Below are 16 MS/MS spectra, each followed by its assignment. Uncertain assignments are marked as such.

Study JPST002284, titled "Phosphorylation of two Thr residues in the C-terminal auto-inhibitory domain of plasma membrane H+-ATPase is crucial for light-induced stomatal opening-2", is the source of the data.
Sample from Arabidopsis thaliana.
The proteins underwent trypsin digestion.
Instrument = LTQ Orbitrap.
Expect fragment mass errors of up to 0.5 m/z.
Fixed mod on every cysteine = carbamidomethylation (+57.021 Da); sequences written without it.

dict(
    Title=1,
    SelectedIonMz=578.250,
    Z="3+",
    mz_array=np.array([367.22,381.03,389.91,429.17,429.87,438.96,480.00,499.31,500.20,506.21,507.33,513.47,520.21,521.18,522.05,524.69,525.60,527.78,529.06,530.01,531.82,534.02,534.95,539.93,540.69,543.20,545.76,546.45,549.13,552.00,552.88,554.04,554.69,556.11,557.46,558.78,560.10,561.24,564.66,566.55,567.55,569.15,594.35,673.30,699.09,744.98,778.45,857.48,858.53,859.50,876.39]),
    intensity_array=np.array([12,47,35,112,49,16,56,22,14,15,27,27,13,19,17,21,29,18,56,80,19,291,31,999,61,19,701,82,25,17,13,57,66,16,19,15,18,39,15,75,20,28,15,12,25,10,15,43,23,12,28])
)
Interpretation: QHQS[+79.9663]LTTPSS[+79.9663]PVYK, probability 0.50; QHQSLT[+79.9663]TPSS[+79.9663]PVYK, probability 0.20; QHQSLTT[+79.9663]PSS[+79.9663]PVYK, probability 0.15
The doubt is over which residue is modified.
Measured neutral mass: 1731.728 Da
Marked peaks for the leading candidate:
| m/z | ion |
|---|---|
| 857.48 | y7 |
| 429.17 | y7^2 |
| 480.00 | y8^2 |
| 561.24 | b4 |
| 876.39 | b7 |
| 389.91 | b7-H3PO4^2 |
| 545.76 | prec-H3PO4^3 |
| 858.53 | y7+i |

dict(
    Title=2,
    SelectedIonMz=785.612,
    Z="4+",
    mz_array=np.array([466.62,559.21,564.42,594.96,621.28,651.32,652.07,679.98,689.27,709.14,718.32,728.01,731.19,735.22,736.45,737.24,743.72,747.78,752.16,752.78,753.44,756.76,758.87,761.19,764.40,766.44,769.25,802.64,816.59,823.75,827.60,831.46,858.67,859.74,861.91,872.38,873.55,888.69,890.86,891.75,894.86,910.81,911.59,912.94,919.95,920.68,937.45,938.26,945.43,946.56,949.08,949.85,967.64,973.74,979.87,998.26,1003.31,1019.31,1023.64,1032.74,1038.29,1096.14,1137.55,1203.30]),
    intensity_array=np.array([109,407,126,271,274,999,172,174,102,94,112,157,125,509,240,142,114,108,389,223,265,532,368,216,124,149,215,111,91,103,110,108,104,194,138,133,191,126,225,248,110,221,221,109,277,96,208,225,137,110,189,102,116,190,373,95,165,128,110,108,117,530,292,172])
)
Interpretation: KKDEEDTTAVAIGGS[+79.9663]AS[+79.9663]SSPVTLNGGGFVGK, probability 0.30; KKDEEDTTAVAIGGSAS[+79.9663]SS[+79.9663]PVTLNGGGFVGK, probability 0.15; KKDEEDTTAVAIGGSASS[+79.9663]S[+79.9663]PVTLNGGGFVGK, probability 0.15; KKDEEDTTAVAIGGS[+79.9663]ASSS[+79.9663]PVTLNGGGFVGK, probability 0.15
The doubt is over which residue is modified.
Measured neutral mass: 3138.419 Da
Marked peaks for the leading candidate:
| m/z | ion |
|---|---|
| 564.42 | y6 |
| 621.28 | y7 |
| 735.22 | y8 |
| 919.95 | y19^2 |
| 559.21 | b10^2 |
| 594.96 | b11^2 |
| 651.32 | b12^2 |
| 679.98 | b13^2 |
| 827.60 | b16^2 |
| 1096.14 | b21^2 |
| 1203.30 | b23^2 |
| 979.87 | b29^3 |
| 831.46 | y9-NH3 |
| 861.91 | b17-H3PO4^2 |
| 949.08 | b19-H3PO4^2 |
| 910.81 | b17^2 or y19-H2O^2 |
| 761.19 | prec-H3PO4^4 |

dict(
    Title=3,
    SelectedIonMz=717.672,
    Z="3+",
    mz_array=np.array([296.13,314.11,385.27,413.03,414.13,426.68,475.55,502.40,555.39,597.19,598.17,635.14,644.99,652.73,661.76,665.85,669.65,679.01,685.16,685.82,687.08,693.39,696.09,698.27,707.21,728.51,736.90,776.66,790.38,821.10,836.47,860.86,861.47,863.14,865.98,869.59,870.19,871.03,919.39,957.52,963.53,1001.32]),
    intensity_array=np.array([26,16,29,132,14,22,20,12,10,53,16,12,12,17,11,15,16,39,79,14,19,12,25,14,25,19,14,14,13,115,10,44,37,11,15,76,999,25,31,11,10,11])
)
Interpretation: VTLVPPSDS[+79.9663]PELS[+79.9663]PINTPK, probability 0.50; VTLVPPS[+79.9663]DSPELS[+79.9663]PINTPK, probability 0.20; VTLVPPSDS[+79.9663]PELSPINT[+79.9663]PK, probability 0.05; VTLVPPS[+79.9663]DS[+79.9663]PELSPINTPK, probability 0.05
The doubt is over which residue is modified.
Measured neutral mass: 2149.994 Da
Marked peaks for the leading candidate:
| m/z | ion |
|---|---|
| 870.19 | y15^2 |
| 919.39 | y16^2 |
| 413.03 | b4 |
| 860.86 | y15-H2O^2 |
| 296.13 | b3-H2O |
| 385.27 | a4 |
| 821.10 | y15-H3PO4^2 or y14^2 |
| 685.16 | prec-H3PO4^3 |
| 414.13 | b4+i |

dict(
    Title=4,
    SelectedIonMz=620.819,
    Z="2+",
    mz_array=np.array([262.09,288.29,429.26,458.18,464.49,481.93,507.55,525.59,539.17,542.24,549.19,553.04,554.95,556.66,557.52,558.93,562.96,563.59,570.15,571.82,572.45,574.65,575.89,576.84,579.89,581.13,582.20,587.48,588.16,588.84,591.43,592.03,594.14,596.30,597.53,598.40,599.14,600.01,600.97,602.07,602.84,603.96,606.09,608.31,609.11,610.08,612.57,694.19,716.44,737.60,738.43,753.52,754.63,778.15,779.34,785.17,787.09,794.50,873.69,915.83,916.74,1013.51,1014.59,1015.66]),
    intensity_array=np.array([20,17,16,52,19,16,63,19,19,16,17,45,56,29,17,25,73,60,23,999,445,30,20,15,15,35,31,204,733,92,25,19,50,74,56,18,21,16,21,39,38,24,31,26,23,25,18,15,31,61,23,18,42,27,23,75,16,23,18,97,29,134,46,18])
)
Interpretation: KVPSLSSLS[+79.9663]SR, probability 0.40; KVPSLS[+79.9663]SLSSR, probability 0.30; KVPSLSS[+79.9663]LSSR, probability 0.20; KVPSLSSLSS[+79.9663]R, probability 0.05
The doubt is over which residue is modified.
Measured neutral mass: 1239.623 Da
Marked peaks for the leading candidate:
| m/z | ion |
|---|---|
| 262.09 | y2 |
| 716.44 | y6 |
| 1013.51 | y9 |
| 794.50 | b8-H2O |
| 571.82 | prec-H3PO4^2 |

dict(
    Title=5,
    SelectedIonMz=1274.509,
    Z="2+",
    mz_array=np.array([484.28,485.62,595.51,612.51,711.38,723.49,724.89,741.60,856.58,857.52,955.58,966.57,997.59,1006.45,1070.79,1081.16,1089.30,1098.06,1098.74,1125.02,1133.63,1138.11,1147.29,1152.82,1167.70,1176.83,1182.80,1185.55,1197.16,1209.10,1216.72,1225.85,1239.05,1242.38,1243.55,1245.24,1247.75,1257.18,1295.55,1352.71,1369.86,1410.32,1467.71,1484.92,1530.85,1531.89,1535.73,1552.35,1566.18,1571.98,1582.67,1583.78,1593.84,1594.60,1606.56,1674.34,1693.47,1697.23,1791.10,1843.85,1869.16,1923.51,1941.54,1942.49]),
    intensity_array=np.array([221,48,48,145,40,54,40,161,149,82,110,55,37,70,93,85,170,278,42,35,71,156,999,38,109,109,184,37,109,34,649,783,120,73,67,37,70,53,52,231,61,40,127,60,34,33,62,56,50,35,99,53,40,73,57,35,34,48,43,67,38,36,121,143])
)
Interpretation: LAAPSS[+79.9663]PFDDDS[+79.9663]DDVDEQPLVR, probability 0.75; LAAPS[+79.9663]SPFDDDS[+79.9663]DDVDEQPLVR, probability 0.20
The doubt is over which residue is modified.
Measured neutral mass: 2547.003 Da
Marked peaks for the leading candidate:
| m/z | ion |
|---|---|
| 484.28 | y4 |
| 612.51 | y5 |
| 741.60 | y6 |
| 856.58 | y7 |
| 955.58 | y8 |
| 1070.79 | y9 |
| 1185.55 | y10 |
| 1352.71 | y11 |
| 1467.71 | y12 |
| 1582.67 | y13 |
| 1147.29 | y19^2 |
| 1182.80 | y20^2 |
| 966.57 | b9 |
| 1593.84 | b14 |
| 595.51 | y5-NH3 |
| 723.49 | y6-H2O |
| 1167.70 | y10-H2O |
| 1369.86 | y12-H3PO4 |
| 1484.92 | y13-H3PO4 |
| 1843.85 | y16-H3PO4 |
| 1098.06 | y19-H3PO4^2 |
| 1138.11 | y19-H2O^2 |
| 1133.63 | y20-H3PO4^2 |
| 1594.60 | b15-H3PO4 |
| 1225.85 | prec-H3PO4^2 |
| 857.52 | y7+i |
| 1583.78 | y13+i |

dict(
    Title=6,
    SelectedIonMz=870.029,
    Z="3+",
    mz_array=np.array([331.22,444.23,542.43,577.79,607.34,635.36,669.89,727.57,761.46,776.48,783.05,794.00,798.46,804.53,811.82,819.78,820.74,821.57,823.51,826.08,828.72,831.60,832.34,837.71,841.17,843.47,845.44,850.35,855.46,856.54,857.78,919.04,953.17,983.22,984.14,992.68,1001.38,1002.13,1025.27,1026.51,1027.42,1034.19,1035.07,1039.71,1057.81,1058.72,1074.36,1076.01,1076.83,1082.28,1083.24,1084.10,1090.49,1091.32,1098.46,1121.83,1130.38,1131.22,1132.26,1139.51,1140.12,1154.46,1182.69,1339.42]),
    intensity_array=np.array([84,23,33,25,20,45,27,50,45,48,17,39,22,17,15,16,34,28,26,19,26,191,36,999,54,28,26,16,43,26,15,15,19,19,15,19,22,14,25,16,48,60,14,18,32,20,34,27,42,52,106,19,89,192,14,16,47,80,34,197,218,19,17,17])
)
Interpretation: GGDVESGKSEHADS[+79.9663]DSDTFYIPSK, probability 0.65; GGDVESGKSEHADSDS[+79.9663]DTFYIPSK, probability 0.30
The doubt is over which residue is modified.
Measured neutral mass: 2607.065 Da
Marked peaks for the leading candidate:
| m/z | ion |
|---|---|
| 331.22 | y3 |
| 444.23 | y4 |
| 607.34 | y5 |
| 855.46 | y7 |
| 831.60 | y14^2 |
| 1076.01 | y19^2 |
| 542.43 | b11^2 |
| 776.48 | b15^2 |
| 1001.38 | b19^2 |
| 1139.51 | b21^2 |
| 1091.32 | y20-H3PO4^2 |
| 1034.19 | b20-H3PO4^2 |
| 1090.49 | b21-H3PO4^2 |
| 1083.24 | b20^2 or b11 |
| 837.71 | prec-H3PO4^3 |
| 856.54 | y7+i |

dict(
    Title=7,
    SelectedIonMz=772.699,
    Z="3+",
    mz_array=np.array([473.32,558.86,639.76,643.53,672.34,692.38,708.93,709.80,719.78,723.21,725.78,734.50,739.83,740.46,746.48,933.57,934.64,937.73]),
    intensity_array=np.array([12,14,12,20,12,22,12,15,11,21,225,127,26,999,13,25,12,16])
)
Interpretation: [+42.0106]-MELESTS[+79.9663]NGRRPPPPAEIGR, probability 0.40; [+42.0106]-MELES[+79.9663]TSNGRRPPPPAEIGR, probability 0.35; [+42.0106]-MELEST[+79.9663]SNGRRPPPPAEIGR, probability 0.10
The doubt is over which residue is modified.
Measured neutral mass: 2315.075 Da
Marked peaks for the leading candidate:
| m/z | ion |
|---|---|
| 933.57 | y9 |
| 740.46 | prec-H3PO4^3 |
| 934.64 | y9+i |

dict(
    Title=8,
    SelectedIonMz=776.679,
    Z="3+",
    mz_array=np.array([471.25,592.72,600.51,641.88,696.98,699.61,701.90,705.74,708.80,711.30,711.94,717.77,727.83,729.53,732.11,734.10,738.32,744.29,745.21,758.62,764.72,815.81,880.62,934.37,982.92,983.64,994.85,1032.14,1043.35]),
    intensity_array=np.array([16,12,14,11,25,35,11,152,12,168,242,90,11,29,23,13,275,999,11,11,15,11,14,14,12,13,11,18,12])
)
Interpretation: HKKQELS[+79.9663]DTS[+79.9663]EGEVEARPK, probability 0.60; HKKQELS[+79.9663]DT[+79.9663]SEGEVEARPK, probability 0.25
The doubt is over which residue is modified.
Measured neutral mass: 2327.015 Da
Marked peaks for the leading candidate:
| m/z | ion |
|---|---|
| 744.29 | prec-H3PO4^3 |

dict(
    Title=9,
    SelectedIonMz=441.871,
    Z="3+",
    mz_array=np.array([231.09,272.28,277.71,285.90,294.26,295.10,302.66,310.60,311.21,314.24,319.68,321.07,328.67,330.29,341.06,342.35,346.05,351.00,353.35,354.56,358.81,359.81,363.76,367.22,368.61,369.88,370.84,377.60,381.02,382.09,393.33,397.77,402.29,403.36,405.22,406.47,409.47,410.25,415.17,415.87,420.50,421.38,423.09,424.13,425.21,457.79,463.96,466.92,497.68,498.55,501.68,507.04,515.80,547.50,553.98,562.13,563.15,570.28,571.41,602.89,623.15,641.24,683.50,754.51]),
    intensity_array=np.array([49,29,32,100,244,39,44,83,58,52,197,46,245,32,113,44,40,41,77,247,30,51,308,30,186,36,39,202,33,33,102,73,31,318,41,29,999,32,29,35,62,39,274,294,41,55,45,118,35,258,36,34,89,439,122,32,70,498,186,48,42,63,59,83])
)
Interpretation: TES[+79.9663]RSLFEFK, probability 0.95
Share of listed intensity explained: 55%; Backbone bonds with an ion: 6 of 9; Measured neutral mass: 1322.591 Da; Order taken from the database: T1-E2, S3-R4, F9-K10
Marked peaks:
| m/z | ion |
|---|---|
| 294.26 | y2 |
| 423.09 | y3 |
| 570.28 | y4 |
| 285.90 | y4^2 |
| 547.50 | y8^2 |
| 231.09 | b2 |
| 553.98 | b4 |
| 641.24 | b5 |
| 377.60 | b6^2 |
| 515.80 | b8^2 |
| 498.55 | y8-H3PO4^2 |
| 272.28 | b5-H3PO4^2 |
| 328.67 | b6-H3PO4^2 |
| 368.61 | b6-H2O^2 |
| 466.92 | b8-H3PO4^2 |
| 409.47 | prec-H3PO4^3 |
| 571.41 | y4+i |

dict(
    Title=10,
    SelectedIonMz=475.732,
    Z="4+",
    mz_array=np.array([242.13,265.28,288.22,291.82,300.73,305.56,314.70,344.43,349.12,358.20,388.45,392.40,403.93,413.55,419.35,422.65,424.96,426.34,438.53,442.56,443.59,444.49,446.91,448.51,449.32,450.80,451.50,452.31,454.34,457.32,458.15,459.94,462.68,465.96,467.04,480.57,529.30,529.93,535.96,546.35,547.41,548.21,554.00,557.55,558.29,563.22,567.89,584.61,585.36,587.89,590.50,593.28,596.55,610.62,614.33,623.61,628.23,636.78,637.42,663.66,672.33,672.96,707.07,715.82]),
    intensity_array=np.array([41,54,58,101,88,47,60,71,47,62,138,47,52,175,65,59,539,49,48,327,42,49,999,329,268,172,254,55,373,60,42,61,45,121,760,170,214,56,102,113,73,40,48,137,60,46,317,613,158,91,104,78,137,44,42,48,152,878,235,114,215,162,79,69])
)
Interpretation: LKDLSASQDS[+79.9663]TKEELR, probability 0.70; LKDLSASQDST[+79.9663]KEELR, probability 0.15; LKDLSAS[+79.9663]QDSTKEELR, probability 0.10
The doubt is over which residue is modified.
Measured neutral mass: 1898.899 Da
Marked peaks for the leading candidate:
| m/z | ion |
|---|---|
| 288.22 | y2 |
| 546.35 | y4 |
| 388.45 | y6^2 |
| 593.28 | y9^2 |
| 636.78 | y10^2 |
| 424.96 | y10^3 |
| 672.33 | y11^2 |
| 448.51 | y11^3 |
| 715.82 | y12^2 |
| 596.55 | y15^3 |
| 242.13 | b2 |
| 587.89 | y10-H3PO4^2 |
| 451.50 | prec-H3PO4^4 |

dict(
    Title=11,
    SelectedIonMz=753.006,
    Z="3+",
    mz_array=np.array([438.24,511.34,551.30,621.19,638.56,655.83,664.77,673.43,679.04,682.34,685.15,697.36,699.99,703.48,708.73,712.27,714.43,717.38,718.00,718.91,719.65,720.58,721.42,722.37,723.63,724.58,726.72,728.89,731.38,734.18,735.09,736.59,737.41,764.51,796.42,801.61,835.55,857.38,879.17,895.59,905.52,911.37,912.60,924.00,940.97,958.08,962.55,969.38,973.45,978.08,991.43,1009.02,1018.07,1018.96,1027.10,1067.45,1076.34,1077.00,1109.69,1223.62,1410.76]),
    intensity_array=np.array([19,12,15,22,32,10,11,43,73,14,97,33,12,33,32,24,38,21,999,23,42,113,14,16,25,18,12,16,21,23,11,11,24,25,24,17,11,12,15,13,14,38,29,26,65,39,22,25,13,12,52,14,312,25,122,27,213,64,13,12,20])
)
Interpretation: VGPAISLSADPTS[+79.9663]PTS[+79.9663]PAATAVS, probability 0.60; VGPAISLSADPTS[+79.9663]PT[+79.9663]SPAATAVS, probability 0.15; VGPAISLSADPT[+79.9663]S[+79.9663]PTSPAATAVS, probability 0.10
The doubt is over which residue is modified.
Measured neutral mass: 2255.996 Da
Marked peaks for the leading candidate:
| m/z | ion |
|---|---|
| 796.42 | b9 |
| 911.37 | b10 |
| 940.97 | b19^2 |
| 991.43 | b20^2 |
| 1027.10 | b21^2 |
| 1076.34 | b22^2 |
| 1018.07 | b21-H2O^2 |
| 1067.45 | b22-H2O^2 |
| 685.15 | y8-H3PO4 or b21^3 |
| 720.58 | prec-H3PO4^3 |

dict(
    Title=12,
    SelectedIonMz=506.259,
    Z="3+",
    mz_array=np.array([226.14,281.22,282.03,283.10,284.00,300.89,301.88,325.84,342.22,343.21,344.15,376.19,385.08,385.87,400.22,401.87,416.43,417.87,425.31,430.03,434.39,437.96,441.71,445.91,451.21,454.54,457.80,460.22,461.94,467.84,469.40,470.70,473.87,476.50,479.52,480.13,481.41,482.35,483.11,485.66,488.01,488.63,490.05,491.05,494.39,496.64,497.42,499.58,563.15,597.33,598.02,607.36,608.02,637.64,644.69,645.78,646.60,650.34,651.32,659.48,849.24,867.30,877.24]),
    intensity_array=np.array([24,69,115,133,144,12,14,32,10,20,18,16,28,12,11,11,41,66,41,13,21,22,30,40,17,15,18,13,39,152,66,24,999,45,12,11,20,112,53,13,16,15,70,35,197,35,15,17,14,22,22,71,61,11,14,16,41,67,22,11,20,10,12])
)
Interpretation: KPS[+79.9663]RGSSSPAPLPR, probability 0.60; KPSRGSSS[+79.9663]PAPLPR, probability 0.25; KPSRGS[+79.9663]SSPAPLPR, probability 0.10; KPSRGSS[+79.9663]SPAPLPR, probability 0.05
The doubt is over which residue is modified.
Measured neutral mass: 1515.755 Da
Marked peaks for the leading candidate:
| m/z | ion |
|---|---|
| 482.35 | y4 |
| 650.34 | y6 |
| 325.84 | y6^2 |
| 597.33 | y12-H3PO4^2 |
| 284.00 | b8-H2O^3 |
| 469.40 | b10-H3PO4^2 |
| 473.87 | prec-H3PO4^3 |
| 651.32 | y6+i |

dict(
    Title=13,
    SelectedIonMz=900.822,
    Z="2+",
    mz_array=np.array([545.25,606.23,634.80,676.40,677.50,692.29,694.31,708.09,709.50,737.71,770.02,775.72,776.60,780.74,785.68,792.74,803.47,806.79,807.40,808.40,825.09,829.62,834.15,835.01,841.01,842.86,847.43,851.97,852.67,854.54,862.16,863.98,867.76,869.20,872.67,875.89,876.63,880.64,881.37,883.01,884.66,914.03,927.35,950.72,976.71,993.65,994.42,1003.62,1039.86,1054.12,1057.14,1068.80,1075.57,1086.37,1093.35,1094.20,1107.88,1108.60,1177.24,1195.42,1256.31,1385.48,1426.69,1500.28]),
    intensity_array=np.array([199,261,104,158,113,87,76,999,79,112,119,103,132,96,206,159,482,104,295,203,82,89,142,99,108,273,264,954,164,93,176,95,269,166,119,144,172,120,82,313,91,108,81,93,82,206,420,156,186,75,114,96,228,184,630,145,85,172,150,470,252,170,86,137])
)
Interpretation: TFDELSDGEVYEDS[+79.9663]D, probability 0.99
Share of listed intensity explained: 41%; Backbone bonds with an ion: 5 of 14; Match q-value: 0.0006; Measured neutral mass: 1799.629 Da; Order taken from the database: T1-L5, S6-E9, D13-D15
Marked peaks:
| m/z | ion |
|---|---|
| 545.25 | y4 |
| 708.09 | y5 |
| 807.40 | y6 |
| 1195.42 | y10 |
| 606.23 | b5 |
| 994.42 | b9 |
| 1093.35 | b10 |
| 1385.48 | b12 |
| 709.50 | y6-H3PO4 |
| 847.43 | b8-H2O |
| 1075.57 | b10-H2O |
| 851.97 | prec-H3PO4^2 |
| 1094.20 | b10+i |

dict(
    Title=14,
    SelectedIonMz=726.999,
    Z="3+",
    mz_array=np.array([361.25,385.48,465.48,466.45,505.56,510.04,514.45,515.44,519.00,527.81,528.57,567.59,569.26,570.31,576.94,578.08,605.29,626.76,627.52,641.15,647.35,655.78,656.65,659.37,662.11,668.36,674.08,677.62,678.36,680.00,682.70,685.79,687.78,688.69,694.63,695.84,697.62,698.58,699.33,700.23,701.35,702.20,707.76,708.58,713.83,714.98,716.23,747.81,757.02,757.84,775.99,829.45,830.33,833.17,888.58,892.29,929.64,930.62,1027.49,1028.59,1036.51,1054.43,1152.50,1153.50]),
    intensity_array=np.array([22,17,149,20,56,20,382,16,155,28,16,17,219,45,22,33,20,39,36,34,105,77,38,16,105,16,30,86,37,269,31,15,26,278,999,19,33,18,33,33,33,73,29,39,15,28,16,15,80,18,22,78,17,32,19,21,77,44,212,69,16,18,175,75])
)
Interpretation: [+42.0106]-ASSDKQTS[+79.9663]PKPPPS[+79.9663]PSPLR, probability 0.80; [+42.0106]-ASSDKQT[+79.9663]SPKPPPS[+79.9663]PSPLR, probability 0.10
The doubt is over which residue is modified.
Protein: UDP-glucuronic acid decarboxylase 5 (UXS5, Q9SN95); Measured neutral mass: 2177.975 Da
Marked peaks for the leading candidate:
| m/z | ion |
|---|---|
| 569.26 | y5 |
| 1027.49 | y9 |
| 514.45 | y9^2 |
| 626.76 | y11^2 |
| 1152.50 | b10 |
| 929.64 | y9-H3PO4 |
| 465.48 | y9-H3PO4^2 |
| 775.99 | y14-H3PO4^2 |
| 829.45 | b8-H3PO4 |
| 1054.43 | b10-H3PO4 |
| 527.81 | b10-H3PO4^2 |
| 757.02 | b14-H3PO4^2 |
| 694.63 | prec-H3PO4^3 |
| 570.31 | y5+i |
| 830.33 | b8-H3PO4+i |
| 1028.59 | y9+i |
| 1153.50 | b10+i |

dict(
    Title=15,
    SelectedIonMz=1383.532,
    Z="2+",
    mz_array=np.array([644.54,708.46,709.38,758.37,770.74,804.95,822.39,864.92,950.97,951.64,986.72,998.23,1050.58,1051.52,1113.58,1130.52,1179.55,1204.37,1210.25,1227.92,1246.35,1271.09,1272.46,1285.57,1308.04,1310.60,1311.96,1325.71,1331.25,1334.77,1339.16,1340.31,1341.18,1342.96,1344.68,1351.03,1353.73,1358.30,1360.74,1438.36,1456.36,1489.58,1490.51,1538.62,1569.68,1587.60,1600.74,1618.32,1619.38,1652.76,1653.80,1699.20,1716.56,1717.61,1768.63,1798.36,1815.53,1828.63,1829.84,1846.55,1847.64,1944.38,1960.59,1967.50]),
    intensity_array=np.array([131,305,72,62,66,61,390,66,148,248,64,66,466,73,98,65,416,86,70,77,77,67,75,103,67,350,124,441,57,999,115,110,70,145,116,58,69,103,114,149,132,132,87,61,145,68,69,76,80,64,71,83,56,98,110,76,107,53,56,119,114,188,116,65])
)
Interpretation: ETENVES[+79.9663]EDDDIMEVENPMM[+15.9949]VSK, probability 0.35; ETENVES[+79.9663]EDDDIMEVENPM[+15.9949]MVSK, probability 0.30; ET[+79.9663]ENVESEDDDIMEVENPM[+15.9949]MVSK, probability 0.20
The doubt is over which residue is modified.
Measured neutral mass: 2765.049 Da
Marked peaks for the leading candidate:
| m/z | ion |
|---|---|
| 708.46 | y6 |
| 822.39 | y7 |
| 951.64 | y8 |
| 1050.58 | y9 |
| 1179.55 | y10 |
| 1310.60 | y11 |
| 1538.62 | y13 |
| 1768.63 | y15 |
| 1204.37 | y20^2 |
| 998.23 | b8 |
| 1113.58 | b9 |
| 1456.36 | b12 |
| 1587.60 | b13 |
| 1716.56 | b14 |
| 1815.53 | b15 |
| 1130.52 | b10-H3PO4 |
| 1210.25 | b10-H2O |
| 1438.36 | b12-H2O |
| 1489.58 | b13-H3PO4 |
| 1569.68 | b13-H2O |
| 1717.61 | b15-H3PO4 |
| 1846.55 | b16-H3PO4 |
| 1960.59 | b17-H3PO4 |
| 1334.77 | prec-H3PO4^2 |
| 709.38 | y6+i |
| 1051.52 | y9+i |
| 1490.51 | b13-H3PO4+i |
| 1847.64 | b16-H3PO4+i |

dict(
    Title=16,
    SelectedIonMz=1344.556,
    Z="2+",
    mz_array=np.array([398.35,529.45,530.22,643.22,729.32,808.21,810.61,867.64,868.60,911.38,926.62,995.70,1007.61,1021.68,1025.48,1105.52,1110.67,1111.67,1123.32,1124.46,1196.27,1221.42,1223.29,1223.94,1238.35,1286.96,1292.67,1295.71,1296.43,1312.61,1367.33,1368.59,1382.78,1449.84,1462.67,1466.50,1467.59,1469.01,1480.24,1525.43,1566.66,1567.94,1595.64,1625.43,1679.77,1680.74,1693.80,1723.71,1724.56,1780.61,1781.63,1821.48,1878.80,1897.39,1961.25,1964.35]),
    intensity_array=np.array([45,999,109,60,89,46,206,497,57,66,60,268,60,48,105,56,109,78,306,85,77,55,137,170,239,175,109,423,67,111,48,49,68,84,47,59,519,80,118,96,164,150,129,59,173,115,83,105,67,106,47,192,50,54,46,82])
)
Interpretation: TDDS[+79.9663]DDS[+79.9663]LLVDELDQGPAIPWAR, probability 0.35; T[+79.9663]DDSDDS[+79.9663]LLVDELDQGPAIPWAR, probability 0.35; T[+79.9663]DDS[+79.9663]DDSLLVDELDQGPAIPWAR, probability 0.30
The doubt is over which residue is modified.
Measured neutral mass: 2687.097 Da
Marked peaks for the leading candidate:
| m/z | ion |
|---|---|
| 529.45 | y4 |
| 810.61 | y7 |
| 867.64 | y8 |
| 995.70 | y9 |
| 1110.67 | y10 |
| 1223.94 | y11 |
| 1467.59 | y13 |
| 1566.66 | y14 |
| 1679.77 | y15 |
| 729.32 | b6 |
| 1221.42 | b10 |
| 1693.80 | b14 |
| 1821.48 | b15 |
| 1878.80 | b16 |
| 1449.84 | y13-H2O |
| 911.38 | b8-H3PO4 |
| 1123.32 | b10-H3PO4 |
| 1238.35 | b11-H3PO4 |
| 1367.33 | b12-H3PO4 |
| 1595.64 | b14-H3PO4 |
| 1723.71 | b15-H3PO4 |
| 1780.61 | b16-H3PO4 |
| 1295.71 | prec-H3PO4^2 |
| 868.60 | y8+i |
| 1111.67 | y10+i |
| 1124.46 | b10-H3PO4+i |
| 1680.74 | y15+i |
| 1724.56 | b15-H3PO4+i |
| 1781.63 | b16-H3PO4+i |